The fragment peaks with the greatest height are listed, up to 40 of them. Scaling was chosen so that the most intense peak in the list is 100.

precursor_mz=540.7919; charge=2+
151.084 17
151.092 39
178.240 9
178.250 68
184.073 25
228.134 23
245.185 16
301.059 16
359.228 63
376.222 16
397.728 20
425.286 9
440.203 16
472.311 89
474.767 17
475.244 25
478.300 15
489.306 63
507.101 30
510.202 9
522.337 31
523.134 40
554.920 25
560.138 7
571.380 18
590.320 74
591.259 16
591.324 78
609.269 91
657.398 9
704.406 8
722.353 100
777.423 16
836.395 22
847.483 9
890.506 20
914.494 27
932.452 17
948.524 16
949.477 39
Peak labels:
y2 245.19
y3 359.23
y4 472.31
y5 571.38
b4 510.20
b5 609.27
b6 722.35
b7 836.40
b8 949.48
b5-H2O 591.26
b8-NH3 932.45
Match: TYNMVLNLL, 99%
Mods: none | Elemental formula: C49H81N11O14S | Mass error: +0.7 ppm | Intensity explained: 39% | Backbone bonds with an ion: 5 of 8 | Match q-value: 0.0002 | Protein's organism: Homo sapiens | Measured neutral mass: 1079.569 Da

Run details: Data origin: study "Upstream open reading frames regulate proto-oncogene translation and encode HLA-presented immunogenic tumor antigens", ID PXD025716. The sample comes from Homo sapiens. Sample details: material: CD34-enriched hematopoietic progenitor cells from mobilized blood; clinical group: benign (no hematological malignancy); extract: HLA class I peptides (W6/32 immunoaffinity); method: nano-LC-MS/MS, Orbitrap Fusion Lumos, CID, positive. These are peptides measured without any protease digest. Ions fragmented via CID.